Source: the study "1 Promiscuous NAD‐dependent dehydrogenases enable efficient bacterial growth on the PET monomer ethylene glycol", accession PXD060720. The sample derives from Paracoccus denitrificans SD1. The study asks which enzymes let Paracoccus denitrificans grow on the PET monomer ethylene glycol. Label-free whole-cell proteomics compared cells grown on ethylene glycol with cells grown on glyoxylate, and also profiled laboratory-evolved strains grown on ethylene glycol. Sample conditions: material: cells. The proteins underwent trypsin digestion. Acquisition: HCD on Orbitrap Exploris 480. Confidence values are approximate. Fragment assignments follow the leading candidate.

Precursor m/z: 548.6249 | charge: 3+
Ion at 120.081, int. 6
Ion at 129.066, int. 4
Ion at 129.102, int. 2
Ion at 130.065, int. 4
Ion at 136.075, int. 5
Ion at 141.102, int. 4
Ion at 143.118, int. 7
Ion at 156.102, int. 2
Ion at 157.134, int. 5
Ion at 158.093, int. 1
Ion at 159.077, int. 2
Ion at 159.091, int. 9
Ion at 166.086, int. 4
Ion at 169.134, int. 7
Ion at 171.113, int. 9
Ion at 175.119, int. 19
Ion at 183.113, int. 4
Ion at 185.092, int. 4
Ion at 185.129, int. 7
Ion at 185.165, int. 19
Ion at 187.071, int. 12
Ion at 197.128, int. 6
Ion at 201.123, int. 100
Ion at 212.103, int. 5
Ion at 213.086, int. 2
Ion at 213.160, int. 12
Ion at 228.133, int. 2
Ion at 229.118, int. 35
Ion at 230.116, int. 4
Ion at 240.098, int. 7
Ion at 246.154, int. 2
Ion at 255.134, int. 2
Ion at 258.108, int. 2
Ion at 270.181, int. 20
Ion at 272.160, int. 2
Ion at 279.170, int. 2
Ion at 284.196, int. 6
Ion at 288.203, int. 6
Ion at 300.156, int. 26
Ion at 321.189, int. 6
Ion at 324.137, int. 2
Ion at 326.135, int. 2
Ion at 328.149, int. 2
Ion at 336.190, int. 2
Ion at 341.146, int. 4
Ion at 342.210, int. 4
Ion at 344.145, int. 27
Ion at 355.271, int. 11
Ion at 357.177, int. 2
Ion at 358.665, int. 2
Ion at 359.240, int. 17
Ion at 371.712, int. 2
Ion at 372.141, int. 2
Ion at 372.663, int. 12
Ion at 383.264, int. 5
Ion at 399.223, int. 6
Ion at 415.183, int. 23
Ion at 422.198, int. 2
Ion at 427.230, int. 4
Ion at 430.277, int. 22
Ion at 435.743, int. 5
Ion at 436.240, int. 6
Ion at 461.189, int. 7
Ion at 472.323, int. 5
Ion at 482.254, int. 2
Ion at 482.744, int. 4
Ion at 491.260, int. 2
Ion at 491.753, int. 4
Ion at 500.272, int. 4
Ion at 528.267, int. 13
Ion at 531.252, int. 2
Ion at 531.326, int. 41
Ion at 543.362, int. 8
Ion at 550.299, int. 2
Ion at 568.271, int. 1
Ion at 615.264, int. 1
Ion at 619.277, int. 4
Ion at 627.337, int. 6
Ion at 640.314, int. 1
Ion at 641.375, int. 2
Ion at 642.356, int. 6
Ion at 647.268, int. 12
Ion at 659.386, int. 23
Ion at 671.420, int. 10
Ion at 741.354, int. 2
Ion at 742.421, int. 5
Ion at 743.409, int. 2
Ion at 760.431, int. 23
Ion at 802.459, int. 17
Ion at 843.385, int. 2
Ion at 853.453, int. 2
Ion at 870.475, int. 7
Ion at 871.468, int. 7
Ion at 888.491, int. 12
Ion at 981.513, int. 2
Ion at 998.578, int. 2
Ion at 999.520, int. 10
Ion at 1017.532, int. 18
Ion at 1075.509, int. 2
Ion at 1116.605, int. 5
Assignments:
  201.123 a2
  531.326 y5
  229.118 b2
  344.145 b3
  300.156 int. LDA
  659.386 y6
  760.431 y7
  415.183 b4
  430.277 y4
  175.119 y1
  185.165 int. LV-CO
  1017.532 y9
  359.240 y3
  528.267 b5
  888.491 y8
  213.160 int. LV
  187.071 int. DA
  999.520 y9-H2O
  871.468 y8-NH3
  870.475 y8-H2O
  240.098 int. EQ-H2O
  185.129 int. AL
  321.189 y6-H2O^2+
  399.223 int. DALV
  436.240 y8-NH3^2+
  642.356 y6-NH3
  284.196 int. ALV
  627.337 b6
  288.203 y2
  157.134 int. AL-CO
  742.421 y7-H2O
  435.743 y8-H2O^2+
  1116.605 y10
  212.103 int. QT-H2O
  230.116 int. QT
  500.272 a5
  342.210 y3-NH3
  159.077 int. DA-CO
  743.409 y7-NH3
  258.108 int. EQ
  357.177 int. VEQ
  326.135 b3-H2O
  371.712 y7-H2O^2+
  641.375 y6-H2O
  158.093 y1-NH3
Peptide: DLDALVEQTQTAALR
Confidence in the match: almost certain
Other contenders: none in contention
Molecular formula: C69H118N20O26
Monoisotopic mass: 1642.8526 Da
Mass error: +0.2 ppm
Intensity explained: 70%
Bonds covered: 13 of 14
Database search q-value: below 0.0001
Neutral mass: 1642.853 Da